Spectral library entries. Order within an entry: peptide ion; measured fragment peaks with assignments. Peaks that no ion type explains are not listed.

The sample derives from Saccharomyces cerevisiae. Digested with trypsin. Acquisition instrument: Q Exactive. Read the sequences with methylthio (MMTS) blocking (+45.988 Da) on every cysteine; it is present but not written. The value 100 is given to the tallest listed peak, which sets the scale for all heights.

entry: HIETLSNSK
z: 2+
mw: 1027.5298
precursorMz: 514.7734
mz: [84.0810,86.0968,87.0555,110.0712,129.1019,130.0858,147.1124,223.1544,234.1441,251.1492,348.1850,362.1807,435.2182,505.7627,594.3215,649.3458,778.3910,891.4734]
relInt: [27,36,10,100,41,15,25,60,14,32,4,10,6,4,4,10,31,12]
assignment: ["imm(K-NH3)","imm(L/I)","imm(N)","imm(H)","y1-H2O","y1-NH3","y1","a2","y2","b2","y3","b3-H2O","y4","prec-H2O^2","b5","y6","y7","y8"]
Posterior probability: 0.99